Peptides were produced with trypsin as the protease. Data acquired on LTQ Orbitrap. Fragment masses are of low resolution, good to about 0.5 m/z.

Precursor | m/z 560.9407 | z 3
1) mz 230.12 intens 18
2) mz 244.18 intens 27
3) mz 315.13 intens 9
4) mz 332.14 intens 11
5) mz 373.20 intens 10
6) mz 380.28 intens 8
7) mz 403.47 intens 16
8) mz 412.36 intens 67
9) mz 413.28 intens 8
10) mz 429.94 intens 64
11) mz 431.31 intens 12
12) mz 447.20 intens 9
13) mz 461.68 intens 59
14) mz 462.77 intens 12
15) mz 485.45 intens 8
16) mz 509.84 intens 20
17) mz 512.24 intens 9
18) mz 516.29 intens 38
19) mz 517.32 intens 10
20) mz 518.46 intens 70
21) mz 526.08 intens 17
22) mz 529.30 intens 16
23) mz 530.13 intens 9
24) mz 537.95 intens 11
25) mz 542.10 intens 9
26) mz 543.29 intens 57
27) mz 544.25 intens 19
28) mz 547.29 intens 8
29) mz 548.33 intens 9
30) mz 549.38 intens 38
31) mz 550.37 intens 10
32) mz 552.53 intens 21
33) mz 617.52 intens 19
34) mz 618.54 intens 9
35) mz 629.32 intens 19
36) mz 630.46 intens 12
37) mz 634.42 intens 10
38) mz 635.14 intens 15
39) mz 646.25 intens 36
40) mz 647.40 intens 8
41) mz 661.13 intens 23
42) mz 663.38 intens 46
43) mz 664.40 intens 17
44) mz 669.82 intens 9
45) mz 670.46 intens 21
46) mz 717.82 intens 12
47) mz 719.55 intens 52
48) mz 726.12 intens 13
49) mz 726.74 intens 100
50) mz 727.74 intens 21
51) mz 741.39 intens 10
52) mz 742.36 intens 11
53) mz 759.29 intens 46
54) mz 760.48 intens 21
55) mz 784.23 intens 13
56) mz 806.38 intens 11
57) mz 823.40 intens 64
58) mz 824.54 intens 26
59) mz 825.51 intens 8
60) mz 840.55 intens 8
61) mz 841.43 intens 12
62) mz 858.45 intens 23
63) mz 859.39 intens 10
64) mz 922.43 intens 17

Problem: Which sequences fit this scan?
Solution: DNMSVVLVC(cam)FSNAPK
Probability: 0.99
Next best: none

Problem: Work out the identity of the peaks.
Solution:
b2 230.12
y2 244.18
y3 315.13
y6²⁺ 332.14
b7²⁺ 380.28
y7²⁺ 412.36
b8²⁺ 429.94
y8²⁺ 461.68
y5 516.29
y5 isotope 517.32
y9²⁺ 518.46
b5 547.29
y11²⁺ 617.52
b6-NH3 629.32
b6 646.25
b6 isotope 647.40
y12²⁺ 661.13
y6 663.38
y6 isotope 664.40
b13²⁺ 719.55
y13²⁺ 726.74
b7-H2O 741.39
b7 759.29
b7 isotope 760.48
y7 823.40
y7 isotope 824.54
b8 858.45
b8 isotope 859.39
y8 922.43

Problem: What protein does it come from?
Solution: Protein phosphatase 1B (Ppm1b, P36993), residues 286 to 300.

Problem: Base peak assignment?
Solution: Assignment for m/z 726.74: y13²⁺, i.e. the last 13 residues (MSVVLVCFSNAPK), charge 2+.

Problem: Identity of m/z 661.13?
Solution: At m/z 661.13: y12²⁺, corresponding to the last 12 residues (SVVLVCFSNAPK), charge 2+.

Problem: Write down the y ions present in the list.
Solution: y2, y3, y5, y6, y7, y8, y9, y11, y12 and y13.